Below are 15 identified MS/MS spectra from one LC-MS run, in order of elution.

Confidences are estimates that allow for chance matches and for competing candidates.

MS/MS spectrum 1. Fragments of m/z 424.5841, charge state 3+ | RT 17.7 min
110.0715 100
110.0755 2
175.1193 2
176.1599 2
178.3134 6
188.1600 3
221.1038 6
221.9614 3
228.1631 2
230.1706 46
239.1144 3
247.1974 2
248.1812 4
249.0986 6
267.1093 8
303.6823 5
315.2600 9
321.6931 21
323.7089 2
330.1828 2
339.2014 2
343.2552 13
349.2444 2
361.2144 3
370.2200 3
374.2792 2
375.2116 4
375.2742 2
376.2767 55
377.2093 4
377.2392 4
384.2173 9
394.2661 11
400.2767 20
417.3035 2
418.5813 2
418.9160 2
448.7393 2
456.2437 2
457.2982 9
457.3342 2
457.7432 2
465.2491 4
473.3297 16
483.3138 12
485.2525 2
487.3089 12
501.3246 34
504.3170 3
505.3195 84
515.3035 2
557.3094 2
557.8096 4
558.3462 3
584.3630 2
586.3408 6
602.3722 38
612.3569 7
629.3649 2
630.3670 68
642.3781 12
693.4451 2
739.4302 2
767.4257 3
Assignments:
ion	m/z
immonium H	110.07
cleaved tag	230.17
int(EH-CO)	239.11
int(EH-H2O)	249.10
int(EH)	267.11
a1	315.26
y3^2	321.69
b1	343.26
b5-H2O^2	375.21
y1	376.28
y4-H2O^2	377.21
b5^2	384.22
b2	400.28
parent-H2O^3	418.58
parent-H2O^3+i	418.92
b6^2	448.74
y6-H2O^2	456.24
y6^2	465.25
a3	473.33
b3-H2O	483.31
y2-H2O	487.31
b3	501.32
y2	505.32
a4	602.37
b4-H2O	612.36
b4	630.37
y3	642.38
a5	739.43
b5	767.43
First choice: [TMT6plex]-IGTEHEK[TMT6plex] 99%
Monoisotopic mass: 1270.7287 Da
Bond coverage: 6 of 6

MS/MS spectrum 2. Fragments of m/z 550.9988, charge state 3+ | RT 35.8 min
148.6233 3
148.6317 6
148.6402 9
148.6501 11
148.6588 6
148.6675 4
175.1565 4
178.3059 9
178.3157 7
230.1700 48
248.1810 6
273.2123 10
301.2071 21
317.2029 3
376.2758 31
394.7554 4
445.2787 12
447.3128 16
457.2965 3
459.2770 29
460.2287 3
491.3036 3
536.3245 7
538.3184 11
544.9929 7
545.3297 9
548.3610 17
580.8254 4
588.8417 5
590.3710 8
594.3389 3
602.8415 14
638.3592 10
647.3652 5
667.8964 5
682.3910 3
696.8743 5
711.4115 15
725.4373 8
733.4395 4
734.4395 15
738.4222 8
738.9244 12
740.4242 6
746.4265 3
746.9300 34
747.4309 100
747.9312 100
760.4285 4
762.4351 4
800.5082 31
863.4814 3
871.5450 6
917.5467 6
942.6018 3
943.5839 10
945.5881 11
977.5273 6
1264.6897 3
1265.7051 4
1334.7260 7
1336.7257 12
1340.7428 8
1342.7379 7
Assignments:
ion	m/z
cleaved tag	230.17
b1	317.20
y1	376.28
b4^2	394.76
y2	447.31
b5^2	459.28
parent-H2O^3	544.99
parent-H2O^3+i	545.33
y3	548.36
b7^2	602.84
b8^2	638.36
y8^2	667.90
y4	734.44
y5	863.48
b5	917.55
y7	977.53
First choice: [TMT6plex]-SK[TMT6plex]GGEWTAK[TMT6plex] 99%
Monoisotopic mass: 1649.9709 Da
Bond coverage: 7 of 8

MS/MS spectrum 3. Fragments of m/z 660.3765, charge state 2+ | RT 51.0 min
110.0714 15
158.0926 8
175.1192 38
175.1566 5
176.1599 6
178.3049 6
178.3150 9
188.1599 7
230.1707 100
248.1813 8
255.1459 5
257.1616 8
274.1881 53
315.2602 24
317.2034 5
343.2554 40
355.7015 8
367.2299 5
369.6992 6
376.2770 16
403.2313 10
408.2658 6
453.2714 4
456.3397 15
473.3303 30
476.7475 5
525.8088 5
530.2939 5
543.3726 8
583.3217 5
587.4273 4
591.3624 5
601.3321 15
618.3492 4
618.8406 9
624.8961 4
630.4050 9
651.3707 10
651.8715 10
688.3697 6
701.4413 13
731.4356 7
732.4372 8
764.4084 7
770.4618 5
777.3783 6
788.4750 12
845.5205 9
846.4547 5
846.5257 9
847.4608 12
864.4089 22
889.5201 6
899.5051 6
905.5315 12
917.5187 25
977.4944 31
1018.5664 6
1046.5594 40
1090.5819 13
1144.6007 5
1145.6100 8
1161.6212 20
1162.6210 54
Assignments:
ion	m/z
y1-NH3	158.09
y1	175.12
cleaved tag	230.17
y2-NH3	257.16
y2	274.19
a1	315.26
b1	343.26
y3	403.23
b2	456.34
b3	543.37
b4	630.41
parent-H2O^2	651.37
parent-H2O^2+i	651.87
b5	701.44
b6-H2O	770.46
y7	777.38
b6	788.48
y8	864.41
a7	889.52
b7-H2O	899.51
b7	917.52
y9	977.49
a8	1018.57
b8	1046.56
First choice: [TMT6plex]-LLSSASEEVR 99%
Monoisotopic mass: 1318.7295 Da
Bond coverage: 9 of 9

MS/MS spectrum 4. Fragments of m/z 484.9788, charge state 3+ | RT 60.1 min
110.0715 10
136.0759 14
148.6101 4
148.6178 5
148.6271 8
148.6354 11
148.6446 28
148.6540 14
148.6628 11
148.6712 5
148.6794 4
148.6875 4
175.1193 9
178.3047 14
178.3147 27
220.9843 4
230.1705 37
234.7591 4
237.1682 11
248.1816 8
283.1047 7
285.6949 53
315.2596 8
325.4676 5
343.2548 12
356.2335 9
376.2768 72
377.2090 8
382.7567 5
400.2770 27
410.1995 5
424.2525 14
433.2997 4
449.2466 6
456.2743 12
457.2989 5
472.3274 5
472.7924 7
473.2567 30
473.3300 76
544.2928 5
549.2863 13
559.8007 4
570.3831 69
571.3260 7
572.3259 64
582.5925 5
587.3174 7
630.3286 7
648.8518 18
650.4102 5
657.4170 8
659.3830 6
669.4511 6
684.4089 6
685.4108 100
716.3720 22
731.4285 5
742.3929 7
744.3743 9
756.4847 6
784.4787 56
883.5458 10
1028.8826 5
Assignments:
ion	m/z
cleaved tag	230.17
y2^2	237.17
y3^2	285.69
y1	376.28
b3	473.26
y2	473.33
y3	570.38
b4	572.33
a5	657.42
y4	669.45
b5	685.41
a6	756.48
b6	784.48
b7	883.55
First choice: [TMT6plex]-AGDVIVVPPK[TMT6plex] 99%
Monoisotopic mass: 1451.9117 Da
Bond coverage: 7 of 9

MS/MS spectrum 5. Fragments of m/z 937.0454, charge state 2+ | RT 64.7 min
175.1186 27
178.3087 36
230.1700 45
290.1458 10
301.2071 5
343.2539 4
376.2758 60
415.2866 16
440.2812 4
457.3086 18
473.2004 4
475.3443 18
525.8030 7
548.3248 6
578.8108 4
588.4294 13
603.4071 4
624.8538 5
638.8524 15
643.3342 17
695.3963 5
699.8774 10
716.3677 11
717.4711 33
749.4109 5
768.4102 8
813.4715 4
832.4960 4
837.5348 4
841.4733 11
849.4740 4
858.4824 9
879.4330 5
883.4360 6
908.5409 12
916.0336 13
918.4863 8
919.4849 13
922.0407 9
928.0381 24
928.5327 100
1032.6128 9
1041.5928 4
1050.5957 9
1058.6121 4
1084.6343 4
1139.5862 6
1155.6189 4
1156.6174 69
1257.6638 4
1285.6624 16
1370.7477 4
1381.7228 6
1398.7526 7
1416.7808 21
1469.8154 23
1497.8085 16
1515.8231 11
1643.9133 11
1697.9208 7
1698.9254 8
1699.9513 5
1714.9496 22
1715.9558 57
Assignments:
ion	m/z
cleaved tag	230.17
b1	301.21
y1	376.28
b2-NH3	440.28
b2	457.31
y2	475.34
b9^2	578.81
y3	588.43
b10^2	643.33
b5-NH3	695.40
b11^2	699.88
y4	717.47
b12^2	749.41
y5	832.50
b6	841.47
parent-H2O^2	928.04
parent-NH3^2	928.53
y7	1032.61
b8	1041.59
b9-NH3	1139.59
b9	1156.62
a10	1257.66
b10	1285.66
a11	1370.75
b11-NH3	1381.72
b11	1398.75
y11	1416.78
a12	1469.82
b12	1497.81
First choice: [TMT6plex]-ARPSAESLDELVK[TMT6plex] 99%
Monoisotopic mass: 1872.0722 Da
Bond coverage: 8 of 12

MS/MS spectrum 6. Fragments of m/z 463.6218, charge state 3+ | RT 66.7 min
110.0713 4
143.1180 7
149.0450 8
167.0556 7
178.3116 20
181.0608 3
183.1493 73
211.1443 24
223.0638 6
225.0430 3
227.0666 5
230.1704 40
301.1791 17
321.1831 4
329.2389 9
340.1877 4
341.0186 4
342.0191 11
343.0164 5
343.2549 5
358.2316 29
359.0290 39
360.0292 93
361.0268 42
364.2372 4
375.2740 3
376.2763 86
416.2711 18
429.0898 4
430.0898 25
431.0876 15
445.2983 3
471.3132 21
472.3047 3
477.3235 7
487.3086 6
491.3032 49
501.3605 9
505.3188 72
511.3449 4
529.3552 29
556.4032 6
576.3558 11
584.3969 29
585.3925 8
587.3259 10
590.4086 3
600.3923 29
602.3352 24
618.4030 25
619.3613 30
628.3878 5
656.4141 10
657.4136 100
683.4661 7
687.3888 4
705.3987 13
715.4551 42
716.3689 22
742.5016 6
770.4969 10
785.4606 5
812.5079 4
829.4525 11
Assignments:
ion	m/z
cleaved tag	230.17
y3-H2O^2	301.18
b1	329.24
y1	376.28
b2	416.27
y2	491.30
a3	501.36
b3-H2O	511.34
b3	529.36
b4	600.39
y3-NH3	602.34
y3	619.36
b5	657.41
a6	742.50
b6	770.50
First choice: [TMT6plex]-VSLAGLQDK[TMT6plex] 99%
Monoisotopic mass: 1387.8441 Da
Bond coverage: 8 of 8
Probable co-eluting peptide: [TMT6plex]-LQLVEAEK[TMT6plex] (3+), giving b2 471.31, y2 505.32, y3 576.36, b3 584.40, b4 683.47, y4 705.40, b5 812.51

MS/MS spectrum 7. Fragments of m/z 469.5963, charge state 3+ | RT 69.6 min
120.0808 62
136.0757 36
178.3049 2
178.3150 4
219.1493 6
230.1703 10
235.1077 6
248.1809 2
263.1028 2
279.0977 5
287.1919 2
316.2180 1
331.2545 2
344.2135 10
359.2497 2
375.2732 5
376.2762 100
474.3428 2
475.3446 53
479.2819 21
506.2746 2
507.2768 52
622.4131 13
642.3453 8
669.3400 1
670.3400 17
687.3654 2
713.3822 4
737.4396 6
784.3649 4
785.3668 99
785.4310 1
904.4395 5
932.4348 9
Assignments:
ion	m/z
immonium F	120.08
immonium Y	136.08
cleaved tag	230.17
int(DF-CO)	235.11
int(DF)	263.10
int(YD)	279.10
b1	287.19
a2	316.22
b2	344.21
y1-NH3	359.25
y1	376.28
y2	475.34
a3	479.28
b3	507.28
y3	622.41
a4	642.35
b4	670.34
y4	737.44
b5	785.37
a6	904.44
b6	932.43
First choice: [TMT6plex]-GGYYDFVK[TMT6plex] 99%
Monoisotopic mass: 1405.7647 Da
Bond coverage: 7 of 7

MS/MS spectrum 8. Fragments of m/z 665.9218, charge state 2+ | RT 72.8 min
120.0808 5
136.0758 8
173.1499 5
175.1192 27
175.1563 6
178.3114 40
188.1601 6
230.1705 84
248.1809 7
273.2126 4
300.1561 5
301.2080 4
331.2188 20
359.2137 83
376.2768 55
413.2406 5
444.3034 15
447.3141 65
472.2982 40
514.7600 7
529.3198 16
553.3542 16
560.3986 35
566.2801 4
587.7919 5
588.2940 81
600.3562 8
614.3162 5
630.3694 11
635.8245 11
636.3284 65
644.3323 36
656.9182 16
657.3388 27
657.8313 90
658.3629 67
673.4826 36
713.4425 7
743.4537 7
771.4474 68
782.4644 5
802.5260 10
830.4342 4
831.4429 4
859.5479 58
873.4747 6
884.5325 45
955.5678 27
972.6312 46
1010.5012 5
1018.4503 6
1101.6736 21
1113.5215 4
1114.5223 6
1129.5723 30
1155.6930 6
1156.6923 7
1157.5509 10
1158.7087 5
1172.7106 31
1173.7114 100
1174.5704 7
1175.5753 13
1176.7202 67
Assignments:
ion	m/z
cleaved tag	230.17
int(IGE)	300.16
a1	331.22
b1	359.21
y1	376.28
int(IGEL)	413.24
a2	444.30
y2	447.31
b2	472.30
b3	529.32
y3	560.40
a4	630.37
parent-H2O^2	656.92
b4	658.36
y4	673.48
a5	743.45
b5	771.45
y5	802.53
y6	859.55
b6	884.53
b7	955.57
y7	972.63
First choice: [TMT6plex]-EIGELIAK[TMT6plex] 99%
Monoisotopic mass: 1329.8273 Da
Bond coverage: 7 of 7

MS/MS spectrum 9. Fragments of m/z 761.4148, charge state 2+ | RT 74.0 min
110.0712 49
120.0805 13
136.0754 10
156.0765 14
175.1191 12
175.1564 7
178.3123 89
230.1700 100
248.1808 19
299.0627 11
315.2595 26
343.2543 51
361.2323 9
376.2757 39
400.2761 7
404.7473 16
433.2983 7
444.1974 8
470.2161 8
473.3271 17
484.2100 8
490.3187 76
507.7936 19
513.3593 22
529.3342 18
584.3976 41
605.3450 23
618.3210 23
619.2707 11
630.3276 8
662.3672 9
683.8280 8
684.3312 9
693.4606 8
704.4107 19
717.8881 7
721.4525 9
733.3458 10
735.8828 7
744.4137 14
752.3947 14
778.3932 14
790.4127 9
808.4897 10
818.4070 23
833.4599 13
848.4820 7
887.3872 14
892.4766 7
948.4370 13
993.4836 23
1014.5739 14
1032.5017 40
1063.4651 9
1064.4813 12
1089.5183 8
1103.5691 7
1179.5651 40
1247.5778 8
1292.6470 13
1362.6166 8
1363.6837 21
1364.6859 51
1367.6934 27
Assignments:
ion	m/z
cleaved tag	230.17
a1	315.26
b1	343.25
y1	376.28
y2	433.30
y3	490.32
b2	529.33
y4	605.35
y5	704.41
a4	790.41
b4	818.41
y6	833.46
y7	993.48
b6	1032.50
b7	1089.52
y8	1179.57
First choice: [TMT6plex]-LWC[Carbamidomethyl]EVDGGK[TMT6plex] 99%
Monoisotopic mass: 1520.8063 Da
Bond coverage: 8 of 8

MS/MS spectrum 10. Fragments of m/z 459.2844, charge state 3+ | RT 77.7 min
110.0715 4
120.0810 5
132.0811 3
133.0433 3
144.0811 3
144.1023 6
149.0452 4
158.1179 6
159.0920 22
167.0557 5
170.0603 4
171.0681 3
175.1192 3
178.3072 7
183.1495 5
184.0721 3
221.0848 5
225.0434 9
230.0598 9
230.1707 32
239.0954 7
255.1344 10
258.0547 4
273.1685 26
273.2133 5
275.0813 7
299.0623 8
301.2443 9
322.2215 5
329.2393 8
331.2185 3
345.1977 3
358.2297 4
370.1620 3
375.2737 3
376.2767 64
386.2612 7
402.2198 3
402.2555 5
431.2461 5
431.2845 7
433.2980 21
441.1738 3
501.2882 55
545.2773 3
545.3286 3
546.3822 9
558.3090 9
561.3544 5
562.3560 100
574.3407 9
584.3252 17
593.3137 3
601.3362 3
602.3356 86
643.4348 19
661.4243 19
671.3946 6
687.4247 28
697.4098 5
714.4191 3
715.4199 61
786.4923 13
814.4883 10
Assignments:
ion	m/z
immonium W	159.09
cleaved tag	230.17
y2-NH3^2	273.17
a1	301.24
b1	329.24
y3^2	331.22
y1	376.28
b2	386.26
b3	501.29
y2-NH3	545.33
y2	562.36
a4	574.34
b4-H2O	584.33
b4	602.34
y3	661.42
a5	687.42
b5-H2O	697.41
b5	715.42
a6	786.49
b6	814.49
First choice: [TMT6plex]-VGDTLVWK[TMT6plex] 99%
Monoisotopic mass: 1374.8277 Da
Bond coverage: 7 of 7
From protein: Early nodulin-like protein 13 (ENODL13, Q8LC95)
Location: 56-63
Taxon: Arabidopsis thaliana

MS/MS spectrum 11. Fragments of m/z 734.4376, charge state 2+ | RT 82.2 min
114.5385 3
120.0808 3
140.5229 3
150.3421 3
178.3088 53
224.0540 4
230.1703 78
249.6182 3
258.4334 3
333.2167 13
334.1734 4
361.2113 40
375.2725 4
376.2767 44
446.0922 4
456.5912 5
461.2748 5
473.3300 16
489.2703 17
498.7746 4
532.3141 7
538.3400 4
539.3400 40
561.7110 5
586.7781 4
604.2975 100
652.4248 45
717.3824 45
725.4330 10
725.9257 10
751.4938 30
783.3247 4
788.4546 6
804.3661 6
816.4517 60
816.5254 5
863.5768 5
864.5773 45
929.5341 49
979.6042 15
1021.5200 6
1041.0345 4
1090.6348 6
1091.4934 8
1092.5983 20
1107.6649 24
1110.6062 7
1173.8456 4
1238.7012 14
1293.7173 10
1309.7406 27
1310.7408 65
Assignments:
ion	m/z
cleaved tag	230.17
a1	333.22
b1	361.21
y1	376.28
a2	461.27
b2	489.27
y2	539.34
b3	604.30
y3	652.42
b4	717.38
parent-H2O^2	725.43
parent-NH3^2	725.93
y4	751.49
a5	788.45
b5	816.45
y5	864.58
b6	929.53
y6	979.60
y7-NH3	1090.63
b7	1092.60
y7	1107.66
First choice: [TMT6plex]-MQDIVLYK[TMT6plex] 99%
Monoisotopic mass: 1466.8573 Da
Bond coverage: 7 of 7

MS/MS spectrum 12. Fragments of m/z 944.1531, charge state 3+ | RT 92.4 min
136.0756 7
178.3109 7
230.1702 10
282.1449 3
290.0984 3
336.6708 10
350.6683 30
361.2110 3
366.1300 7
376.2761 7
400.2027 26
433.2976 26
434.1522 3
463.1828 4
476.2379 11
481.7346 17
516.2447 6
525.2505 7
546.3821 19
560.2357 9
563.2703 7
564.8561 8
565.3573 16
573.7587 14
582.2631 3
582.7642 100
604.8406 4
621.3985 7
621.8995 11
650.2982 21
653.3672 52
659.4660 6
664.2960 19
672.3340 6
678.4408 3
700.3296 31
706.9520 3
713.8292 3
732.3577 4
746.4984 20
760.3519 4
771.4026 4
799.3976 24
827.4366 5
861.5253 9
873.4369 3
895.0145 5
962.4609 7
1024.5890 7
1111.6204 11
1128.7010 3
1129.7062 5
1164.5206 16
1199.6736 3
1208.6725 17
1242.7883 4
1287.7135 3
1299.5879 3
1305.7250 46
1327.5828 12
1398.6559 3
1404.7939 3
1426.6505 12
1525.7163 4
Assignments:
ion	m/z
immonium Y	136.08
cleaved tag	230.17
int(PPS)	282.14
b4^2	350.67
b1	361.21
int(YSD)	366.13
y1	376.28
b5^2	400.20
y2	433.30
int(PSYD)	463.18
b2	476.24
b6^2	481.73
b7-H2O^2	516.24
b7^2	525.25
y3	546.38
int(PPSYD)	560.24
b3	563.27
b8-H2O^2	573.76
b8^2	582.76
y9^2	604.84
y10^2	653.37
y4	659.47
b9^2	664.30
a4	672.33
b4	700.33
b10^2	713.83
y5	746.50
a5	771.40
b5	799.40
y6	861.53
b6	962.46
y7	1024.59
y8	1111.62
b8	1164.52
y9	1208.67
y10-H2O	1287.71
a9	1299.59
y10	1305.73
b9	1327.58
a10	1398.66
y11	1404.79
b10	1426.65
b11	1525.72
First choice: [TMT6plex]-MDSHVYSDYVVPPSYDSLLGK[TMT6plex] 99%
Monoisotopic mass: 2829.4301 Da
Bond coverage: 20 of 20

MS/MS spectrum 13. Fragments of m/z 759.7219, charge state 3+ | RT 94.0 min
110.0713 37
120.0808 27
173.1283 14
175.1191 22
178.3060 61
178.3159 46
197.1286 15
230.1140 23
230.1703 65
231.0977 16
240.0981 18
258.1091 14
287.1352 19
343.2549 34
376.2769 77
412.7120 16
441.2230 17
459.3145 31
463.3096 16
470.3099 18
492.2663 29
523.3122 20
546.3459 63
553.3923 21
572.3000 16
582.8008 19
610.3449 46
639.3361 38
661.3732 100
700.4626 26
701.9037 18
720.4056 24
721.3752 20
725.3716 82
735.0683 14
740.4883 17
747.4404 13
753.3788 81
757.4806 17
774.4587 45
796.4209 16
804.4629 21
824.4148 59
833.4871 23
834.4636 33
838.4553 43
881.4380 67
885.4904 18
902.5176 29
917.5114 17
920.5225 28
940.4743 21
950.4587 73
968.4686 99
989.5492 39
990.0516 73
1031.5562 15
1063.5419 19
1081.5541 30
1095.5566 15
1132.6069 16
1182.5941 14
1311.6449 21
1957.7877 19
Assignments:
ion	m/z
immonium F	120.08
cleaved tag	230.17
y1	376.28
y2-CH4SO	459.31
b2	492.27
y2	523.31
y3-CH4SO	546.35
y3	610.34
b3	639.34
y4-CH4SO	661.37
y4	725.37
b4	753.38
y5-CH4SO	774.46
a5	796.42
b5	824.41
y5	838.46
b6	881.44
y6-CH4SO	902.52
a7	940.47
b7-H2O	950.46
b7	968.47
y7-CH4SO	1031.56
b8-H2O	1063.54
b8	1081.55
y7	1095.56
y8-CH4SO	1132.61
b9	1182.59
b10	1311.64
First choice: [TMT6plex]-DFFNAGSLTEQLDSM[Oxidation]K[TMT6plex] 99%
Monoisotopic mass: 2276.1400 Da
Bond coverage: 14 of 15

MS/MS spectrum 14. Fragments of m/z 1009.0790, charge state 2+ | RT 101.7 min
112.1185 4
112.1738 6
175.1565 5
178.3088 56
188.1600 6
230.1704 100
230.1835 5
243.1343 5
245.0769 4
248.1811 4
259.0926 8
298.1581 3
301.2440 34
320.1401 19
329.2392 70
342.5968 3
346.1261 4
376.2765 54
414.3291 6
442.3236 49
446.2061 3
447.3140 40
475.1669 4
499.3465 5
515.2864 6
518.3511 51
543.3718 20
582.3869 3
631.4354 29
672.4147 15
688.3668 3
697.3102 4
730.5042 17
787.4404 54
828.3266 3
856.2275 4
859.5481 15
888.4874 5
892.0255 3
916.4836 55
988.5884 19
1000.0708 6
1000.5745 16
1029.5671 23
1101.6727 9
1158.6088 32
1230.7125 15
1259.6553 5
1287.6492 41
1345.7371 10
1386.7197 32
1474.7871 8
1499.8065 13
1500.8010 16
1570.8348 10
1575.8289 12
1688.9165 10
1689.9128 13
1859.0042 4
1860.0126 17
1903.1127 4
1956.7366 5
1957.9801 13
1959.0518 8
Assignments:
ion	m/z
cleaved tag	230.17
int(EI)	243.13
int(ED)	245.08
int(EE)	259.09
a1	301.24
b1	329.24
int(TED)	346.13
y1	376.28
a2	414.33
b2	442.32
y2	447.31
int(TEDE)	475.17
y3	518.35
b3	543.37
y4	631.44
b4	672.41
y5	730.50
b5	787.44
y6	859.55
a6	888.49
b6	916.48
y7	988.59
parent-H2O^2	1000.07
b7	1029.57
y8	1101.67
b8	1158.61
y9	1230.71
a9	1259.66
b9	1287.65
y10	1345.74
b10	1386.72
y11	1474.79
b11	1499.81
b11+i	1500.80
b12	1570.83
y12	1575.83
y13	1688.92
y13+i	1689.91
First choice: [TMT6plex]-VLTEDEIEEVIAAK[TMT6plex] 99%
Monoisotopic mass: 2016.1396 Da
Bond coverage: 13 of 13

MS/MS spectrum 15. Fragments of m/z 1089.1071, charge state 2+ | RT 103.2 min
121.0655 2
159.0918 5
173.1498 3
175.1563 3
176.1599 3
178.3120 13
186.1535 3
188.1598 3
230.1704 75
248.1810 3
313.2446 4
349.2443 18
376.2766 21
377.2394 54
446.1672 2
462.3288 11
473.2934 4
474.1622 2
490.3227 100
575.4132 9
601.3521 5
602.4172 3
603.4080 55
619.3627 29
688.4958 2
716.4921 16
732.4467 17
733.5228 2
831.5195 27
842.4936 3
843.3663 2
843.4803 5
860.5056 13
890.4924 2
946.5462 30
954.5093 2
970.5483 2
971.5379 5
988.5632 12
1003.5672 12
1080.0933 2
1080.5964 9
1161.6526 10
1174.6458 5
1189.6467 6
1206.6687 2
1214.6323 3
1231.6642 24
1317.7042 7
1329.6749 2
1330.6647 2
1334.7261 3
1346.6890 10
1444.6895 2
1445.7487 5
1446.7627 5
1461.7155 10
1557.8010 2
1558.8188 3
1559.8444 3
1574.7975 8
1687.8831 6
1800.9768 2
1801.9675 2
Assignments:
ion	m/z
immonium W	159.09
cleaved tag	230.17
a1	349.24
y1	376.28
b1	377.24
a2	462.33
y2-NH3	473.29
int(DDGW)	474.16
b2	490.32
a3	575.41
y3-H2O	601.35
b3	603.41
y3	619.36
a4	688.50
b4	716.49
y4	732.45
b5	831.52
y5-H2O	842.49
y5-NH3	843.48
y5	860.51
b6	946.55
y6-H2O	970.55
y6-NH3	971.54
y6	988.56
b7	1003.57
parent-H2O^2	1080.09
parent-NH3^2	1080.60
a8	1161.65
y7	1174.65
b8	1189.65
y8-NH3	1214.63
y8	1231.66
b9	1317.70
y9-NH3	1329.67
y9	1346.69
y10-NH3	1444.69
y10	1461.72
y11	1574.80
b12	1687.88
y13	1800.98
y13+i	1801.97
First choice: [TMT6plex]-FLIIDDGWQQIENK[TMT6plex] 99%
Monoisotopic mass: 2176.1934 Da
Bond coverage: 13 of 13

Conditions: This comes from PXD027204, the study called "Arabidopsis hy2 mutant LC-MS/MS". Sample origin: Arabidopsis thaliana. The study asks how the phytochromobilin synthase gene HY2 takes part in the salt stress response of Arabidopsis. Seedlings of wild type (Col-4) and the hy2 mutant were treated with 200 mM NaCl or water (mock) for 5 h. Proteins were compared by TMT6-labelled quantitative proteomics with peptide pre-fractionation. Sample details: strain: Col-4; material: seedlings; genotype: wild type; medium: half-strength Murashige and Skoog, 1% sucrose, agar; fraction: 5. The protease here was trypsin. The instrument in this experiment was Orbitrap Fusion Lumos; ions were fragmented by HCD.